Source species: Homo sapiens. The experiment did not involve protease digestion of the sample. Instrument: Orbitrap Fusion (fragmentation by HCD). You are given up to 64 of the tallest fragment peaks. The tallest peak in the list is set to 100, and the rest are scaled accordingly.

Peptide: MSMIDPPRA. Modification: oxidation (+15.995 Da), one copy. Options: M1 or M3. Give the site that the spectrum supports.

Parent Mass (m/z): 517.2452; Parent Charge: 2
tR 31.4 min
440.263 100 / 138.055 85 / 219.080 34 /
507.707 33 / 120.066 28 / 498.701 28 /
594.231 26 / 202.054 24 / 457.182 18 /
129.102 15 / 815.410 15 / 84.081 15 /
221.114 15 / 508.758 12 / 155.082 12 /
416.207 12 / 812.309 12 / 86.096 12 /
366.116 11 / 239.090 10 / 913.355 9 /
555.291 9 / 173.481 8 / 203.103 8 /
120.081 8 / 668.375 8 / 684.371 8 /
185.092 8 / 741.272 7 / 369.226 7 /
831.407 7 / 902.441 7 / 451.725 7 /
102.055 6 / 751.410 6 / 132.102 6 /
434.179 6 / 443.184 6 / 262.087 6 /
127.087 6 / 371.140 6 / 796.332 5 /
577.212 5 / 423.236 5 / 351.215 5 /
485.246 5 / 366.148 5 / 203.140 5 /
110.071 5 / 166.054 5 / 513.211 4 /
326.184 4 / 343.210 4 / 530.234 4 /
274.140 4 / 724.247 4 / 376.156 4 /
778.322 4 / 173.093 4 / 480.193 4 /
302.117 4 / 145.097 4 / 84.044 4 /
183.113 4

Modification at M3 explains b2+ at 219.080, y7+ at 815.410 and y8+ at 902.441; modification at M1 does not. The modification lies on M3, hence MSM[Oxidation]IDPPRA.

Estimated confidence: very strong
Explained peaks: 440.263 [y4+], 219.080 [b2+], 594.231 [b5+], 815.410 [y7+], 86.096 [imm L/I], 366.116 [b3+], 555.291 [y5+], 668.375 [y6+], 902.441 [y8+], 451.725 [y8++], 751.410 [y7-CH4SO+], 423.236 [y4-NH3+], 351.215 [int. PPR], 485.246 [precursor-CH4SO++], 326.184 [y3-NH3+], 343.210 [y3+], 376.156 [int. M[Oxidation]ID], 302.117 [b3-CH4SO+]